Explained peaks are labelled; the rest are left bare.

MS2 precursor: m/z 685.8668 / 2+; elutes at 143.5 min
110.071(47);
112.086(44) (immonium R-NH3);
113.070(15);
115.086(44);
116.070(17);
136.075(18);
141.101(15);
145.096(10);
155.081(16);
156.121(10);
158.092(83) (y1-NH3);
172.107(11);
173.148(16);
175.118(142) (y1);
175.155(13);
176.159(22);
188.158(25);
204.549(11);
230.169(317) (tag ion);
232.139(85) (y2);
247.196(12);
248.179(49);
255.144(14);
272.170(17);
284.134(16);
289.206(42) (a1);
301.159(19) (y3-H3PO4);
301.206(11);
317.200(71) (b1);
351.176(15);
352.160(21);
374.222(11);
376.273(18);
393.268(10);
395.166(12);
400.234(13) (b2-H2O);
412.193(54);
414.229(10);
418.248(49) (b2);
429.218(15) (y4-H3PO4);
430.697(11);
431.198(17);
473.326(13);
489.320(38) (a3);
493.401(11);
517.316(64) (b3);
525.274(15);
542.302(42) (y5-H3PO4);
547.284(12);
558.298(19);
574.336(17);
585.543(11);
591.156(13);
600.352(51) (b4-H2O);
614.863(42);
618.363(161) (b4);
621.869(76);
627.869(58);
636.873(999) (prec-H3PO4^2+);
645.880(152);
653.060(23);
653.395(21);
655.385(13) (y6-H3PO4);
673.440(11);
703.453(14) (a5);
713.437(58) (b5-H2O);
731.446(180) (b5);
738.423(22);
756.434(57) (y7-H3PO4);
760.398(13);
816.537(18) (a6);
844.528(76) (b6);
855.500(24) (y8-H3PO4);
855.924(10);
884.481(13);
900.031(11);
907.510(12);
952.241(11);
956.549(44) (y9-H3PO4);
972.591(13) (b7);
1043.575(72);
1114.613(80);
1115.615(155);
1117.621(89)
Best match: (+229.16)-STVTLIQS(+79.97)GR (prob. 0.99)
Elemental formula: C52[13C]4H101N15[15N]O21P
Monoisotopic mass: 1369.7169 Da
Precursor mass error: +1.5 ppm
Backbone bonds with an ion: 9 of 9
Protein match: EF-hand domain-containing protein (CHLRE_01g051050v5, A8HNF2)
Protein positions: 39-48
Taxon: Chlamydomonas reinhardtii
Observed mass: 1369.719 Da
Order not shown by the fragments: none

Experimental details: The specimen is from Chlamydomonas reinhardtii. The sample: method: TMT 6-plex, Q Exactive Plus. Protein digestion was performed with trypsin. MS2 fragmentation method: HCD.